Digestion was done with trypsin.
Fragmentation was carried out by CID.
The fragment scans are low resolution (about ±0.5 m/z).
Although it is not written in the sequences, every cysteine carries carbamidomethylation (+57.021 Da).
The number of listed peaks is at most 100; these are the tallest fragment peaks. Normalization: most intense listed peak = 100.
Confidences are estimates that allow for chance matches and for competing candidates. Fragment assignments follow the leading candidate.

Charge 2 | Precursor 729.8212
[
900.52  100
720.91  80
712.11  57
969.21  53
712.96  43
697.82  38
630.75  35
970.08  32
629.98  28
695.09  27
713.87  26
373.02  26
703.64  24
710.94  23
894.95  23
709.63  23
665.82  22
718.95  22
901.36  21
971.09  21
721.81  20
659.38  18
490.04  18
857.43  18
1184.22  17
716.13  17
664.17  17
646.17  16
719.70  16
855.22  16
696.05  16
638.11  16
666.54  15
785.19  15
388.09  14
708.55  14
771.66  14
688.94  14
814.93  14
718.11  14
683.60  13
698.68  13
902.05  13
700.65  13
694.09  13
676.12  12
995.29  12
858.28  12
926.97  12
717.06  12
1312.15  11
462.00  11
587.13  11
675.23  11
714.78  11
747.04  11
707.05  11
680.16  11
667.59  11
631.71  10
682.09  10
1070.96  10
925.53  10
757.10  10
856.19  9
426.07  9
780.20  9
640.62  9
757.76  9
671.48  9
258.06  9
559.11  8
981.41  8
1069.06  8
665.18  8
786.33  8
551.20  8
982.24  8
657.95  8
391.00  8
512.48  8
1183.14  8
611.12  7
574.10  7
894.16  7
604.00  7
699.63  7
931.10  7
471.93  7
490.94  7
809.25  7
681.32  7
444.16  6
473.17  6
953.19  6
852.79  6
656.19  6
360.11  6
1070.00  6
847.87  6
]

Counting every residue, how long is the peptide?
13 residues.

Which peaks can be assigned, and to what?
388.09 (y3), 551.20 (y4), 638.11 (y5), 695.09 (y6), 855.22 (y7), 969.21 (y8), 665.82 (y11++), 694.09 (y12++), 391.00 (b4), 490.04 (b5), 604.00 (b6), 1184.22 (b11), 373.02 (b4-H2O), 471.93 (b5-H2O), 747.04 (b7-NH3), 462.00 (a5), 720.91 (precursor-H2O++), 490.94 (b5 isotope), 696.05 (y6 isotope), 856.19 (y7 isotope), 970.08 (y8 isotope)

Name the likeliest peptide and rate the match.
AGM[Oxidation]DVNCGSYLQK
Estimated confidence: 99%
Next best: n/a

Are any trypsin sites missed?
No missed cleavages.

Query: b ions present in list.
b4, b5, b6 and b11.

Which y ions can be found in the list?
y3, y4, y5, y6, y7, y8, y11 and y12.